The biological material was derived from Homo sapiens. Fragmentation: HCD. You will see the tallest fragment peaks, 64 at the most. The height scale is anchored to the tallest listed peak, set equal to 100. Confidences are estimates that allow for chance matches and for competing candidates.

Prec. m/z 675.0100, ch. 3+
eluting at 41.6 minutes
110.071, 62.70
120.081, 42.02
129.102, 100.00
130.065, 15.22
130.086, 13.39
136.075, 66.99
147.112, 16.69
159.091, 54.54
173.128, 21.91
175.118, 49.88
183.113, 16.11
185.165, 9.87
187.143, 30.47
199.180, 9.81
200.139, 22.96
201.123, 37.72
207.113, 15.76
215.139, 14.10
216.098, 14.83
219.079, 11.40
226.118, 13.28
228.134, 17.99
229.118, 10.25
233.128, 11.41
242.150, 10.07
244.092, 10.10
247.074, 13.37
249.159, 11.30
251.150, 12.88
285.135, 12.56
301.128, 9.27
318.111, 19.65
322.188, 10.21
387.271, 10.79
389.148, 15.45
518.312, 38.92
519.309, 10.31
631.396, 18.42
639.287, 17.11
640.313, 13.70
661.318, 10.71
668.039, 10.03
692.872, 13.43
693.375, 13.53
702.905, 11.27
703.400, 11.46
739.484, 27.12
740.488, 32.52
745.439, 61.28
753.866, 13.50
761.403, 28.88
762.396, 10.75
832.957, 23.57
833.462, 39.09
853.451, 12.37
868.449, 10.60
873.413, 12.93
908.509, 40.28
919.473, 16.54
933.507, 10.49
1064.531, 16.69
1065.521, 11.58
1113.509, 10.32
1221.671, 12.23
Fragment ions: 175.118 is y1; 387.271 is y3; 518.312 is y4; 631.396 is y5; 745.439 is y6; 908.509 is y7; 1221.671 is y10; 692.872 is y11++; 761.403 is y12++; 853.451 is y14++; 318.111 is b3; 389.148 is b4; 639.287 is b6; 251.150 is y4-NH3++; 322.188 is ALH internal; 110.071 is H immonium; 136.075 is Y immonium; 693.375 is y11++ M+1
Best candidate: ADMALHYANKYNIMLVR, 0.99
Precursor mass error: -4.8 ppm | Intensity explained: 37% | Backbone bonds with an ion: 11 of 16 | Protein: T-complex protein 1 subunit theta (CCT8, P50990) | Location: 298-314 | Organism: Homo sapiens | Measured neutral mass: 2022.008 Da | Order taken from the database: A1-M3, A8-K10, L15-V16